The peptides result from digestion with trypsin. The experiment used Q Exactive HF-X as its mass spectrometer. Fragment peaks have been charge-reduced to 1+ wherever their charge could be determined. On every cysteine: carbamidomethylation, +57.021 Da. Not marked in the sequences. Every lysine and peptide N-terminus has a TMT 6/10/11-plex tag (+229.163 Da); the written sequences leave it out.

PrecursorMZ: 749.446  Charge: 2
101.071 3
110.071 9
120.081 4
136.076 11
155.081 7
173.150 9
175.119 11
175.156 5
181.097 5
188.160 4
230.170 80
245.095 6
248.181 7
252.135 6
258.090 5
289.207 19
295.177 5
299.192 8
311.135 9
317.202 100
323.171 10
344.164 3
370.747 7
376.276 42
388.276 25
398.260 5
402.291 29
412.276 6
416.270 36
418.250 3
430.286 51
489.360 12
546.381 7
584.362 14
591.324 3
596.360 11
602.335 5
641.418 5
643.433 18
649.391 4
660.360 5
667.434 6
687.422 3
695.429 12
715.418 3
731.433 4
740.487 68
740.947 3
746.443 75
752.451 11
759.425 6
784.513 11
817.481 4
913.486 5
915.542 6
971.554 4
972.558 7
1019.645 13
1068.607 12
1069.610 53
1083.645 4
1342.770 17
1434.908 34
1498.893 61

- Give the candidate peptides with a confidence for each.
  SLPGPAPCLK
Conf.: 99%

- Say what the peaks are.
  317.202: b1
230.170: cleaved tag
746.443: y4
430.286: b2
376.276: y1
402.291: a2
289.207: a1
584.362: b4
1068.607: y8
489.360: y2
752.451: b6
323.171: int. PGPA
412.276: b2-H2O
252.135: int. PGP
971.554: y7
649.391: y3
817.481: y5

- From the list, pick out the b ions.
  b1, b2, b4 and b6.

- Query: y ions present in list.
  y1, y2, y3, y4, y5, y7 and y8.

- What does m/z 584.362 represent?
  The ion at m/z 584.362 is b4, corresponding to the first 4 residues (SLPG), charge 1+.